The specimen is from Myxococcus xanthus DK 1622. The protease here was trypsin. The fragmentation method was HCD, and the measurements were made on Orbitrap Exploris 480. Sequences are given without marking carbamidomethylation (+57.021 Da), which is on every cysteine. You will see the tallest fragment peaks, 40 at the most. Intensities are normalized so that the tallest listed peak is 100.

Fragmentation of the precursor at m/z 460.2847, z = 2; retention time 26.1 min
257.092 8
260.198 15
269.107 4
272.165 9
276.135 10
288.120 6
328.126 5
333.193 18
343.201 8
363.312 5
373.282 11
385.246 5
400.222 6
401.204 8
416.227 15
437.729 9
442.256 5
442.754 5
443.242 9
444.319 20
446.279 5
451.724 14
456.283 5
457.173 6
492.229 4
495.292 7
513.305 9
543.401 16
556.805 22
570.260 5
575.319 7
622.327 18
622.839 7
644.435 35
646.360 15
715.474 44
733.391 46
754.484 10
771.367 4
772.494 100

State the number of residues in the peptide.
9 residues.

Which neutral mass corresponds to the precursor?
M = (m/z − 1.00728) × 2 = 918.555 Da.

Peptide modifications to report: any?
None to report.

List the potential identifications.
FGATVALLK (confidence 0.99)

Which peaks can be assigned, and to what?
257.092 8 ?
260.198 15 y2
269.107 4 ?
272.165 9 ?
276.135 10 b3
288.120 6 ?
328.126 5 ?
333.193 18 ?
343.201 8 internal ATVA
363.312 5 ?
373.282 11 y3
385.246 5 internal TVAL
400.222 6 ?
401.204 8 ?
416.227 15 ?
437.729 9 ?
442.256 5 ?
442.754 5 ?
443.242 9 ?
444.319 20 y4
446.279 5 ?
451.724 14 ?
456.283 5 ?
457.173 6 ?
492.229 4 ?
495.292 7 ?
513.305 9 ?
543.401 16 ?
556.805 22 ?
570.260 5 ?
575.319 7 ?
622.327 18 ?
622.839 7 ?
644.435 35 y6
646.360 15 ?
715.474 44 y7
733.391 46 ?
754.484 10 y8-H2O
771.367 4 ?
772.494 100 y8

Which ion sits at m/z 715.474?
m/z 715.474 is due to y7, that is, the last 7 residues (ATVALLK), charge 1+.

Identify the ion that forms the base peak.
That peak, m/z 772.494, is y8: the last 8 residues (GATVALLK), charge 1+.

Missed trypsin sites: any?
None present.